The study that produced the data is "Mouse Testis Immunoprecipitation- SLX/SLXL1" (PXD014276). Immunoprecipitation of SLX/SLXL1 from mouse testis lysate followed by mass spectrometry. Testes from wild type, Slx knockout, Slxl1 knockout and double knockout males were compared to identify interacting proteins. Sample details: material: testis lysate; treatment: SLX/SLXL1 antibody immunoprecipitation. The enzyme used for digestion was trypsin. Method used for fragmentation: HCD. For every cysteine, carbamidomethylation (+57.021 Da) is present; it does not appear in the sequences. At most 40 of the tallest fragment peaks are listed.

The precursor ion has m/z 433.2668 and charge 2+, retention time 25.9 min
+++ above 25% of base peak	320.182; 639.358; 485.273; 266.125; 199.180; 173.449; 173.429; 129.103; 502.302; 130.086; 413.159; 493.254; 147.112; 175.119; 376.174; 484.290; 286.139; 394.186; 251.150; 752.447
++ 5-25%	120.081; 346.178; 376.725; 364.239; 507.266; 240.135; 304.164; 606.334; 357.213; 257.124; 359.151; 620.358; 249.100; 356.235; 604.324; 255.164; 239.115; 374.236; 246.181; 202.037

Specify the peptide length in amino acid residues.
7 residues long.

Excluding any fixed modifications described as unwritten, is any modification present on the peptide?
The answer is no.

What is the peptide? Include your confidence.
ILHQQVK
Assignment confidence: 0.99

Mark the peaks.
129.103	y1-H2O
130.086	y1-NH3
147.112	y1
199.180	a2
246.181	y2
251.150	LH internal
257.124	QQ internal
266.125	HQ internal
320.182	y5++
357.213	y3-NH3
364.239	b3
374.236	y3
376.725	y6++
394.186	HQQ internal
484.290	y4-H2O
485.273	y4-NH3
493.254	HQQV internal
502.302	y4
507.266	LHQQ internal
620.358	b5
639.358	y5
752.447	y6

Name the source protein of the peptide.
Tetratricopeptide repeat protein 21A (Ttc21a, Q8C0S4), residues 337 to 343 (not unique: other genes encoding it, 2).